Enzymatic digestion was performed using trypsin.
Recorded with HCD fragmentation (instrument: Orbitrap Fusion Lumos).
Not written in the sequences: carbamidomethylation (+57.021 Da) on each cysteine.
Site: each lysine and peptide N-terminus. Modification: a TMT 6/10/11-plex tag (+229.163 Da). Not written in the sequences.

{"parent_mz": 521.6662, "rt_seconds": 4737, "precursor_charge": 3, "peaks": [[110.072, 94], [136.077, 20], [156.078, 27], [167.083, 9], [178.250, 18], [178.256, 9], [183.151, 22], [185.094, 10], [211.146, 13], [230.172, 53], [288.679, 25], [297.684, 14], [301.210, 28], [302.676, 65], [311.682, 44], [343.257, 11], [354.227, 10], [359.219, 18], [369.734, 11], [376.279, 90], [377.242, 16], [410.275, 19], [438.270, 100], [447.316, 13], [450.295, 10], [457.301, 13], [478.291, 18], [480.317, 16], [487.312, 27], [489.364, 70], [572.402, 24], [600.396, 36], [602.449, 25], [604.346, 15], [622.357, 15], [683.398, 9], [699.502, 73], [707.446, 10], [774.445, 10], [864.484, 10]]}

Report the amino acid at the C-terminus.
It is lysine (K).

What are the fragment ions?
110.072 imm H, 167.083 int(PS-H2O), 183.151 int(PL-CO), 185.094 int(PS), 211.146 int(PL), 230.172 intact tag, 301.210 b1, 302.676 b4-H2O 2+, 311.682 b4 2+, 359.219 b5-H2O 2+, 376.279 y1, 410.275 a2, 438.270 b2, 489.364 y2, 602.449 y3, 604.346 b4-H2O, 622.357 b4, 699.502 y4, 864.484 b6

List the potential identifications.
AHPSIEPLIK
Confidence: almost certain
Lower-ranked matches: none found

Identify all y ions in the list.
y1, y2, y3 and y4.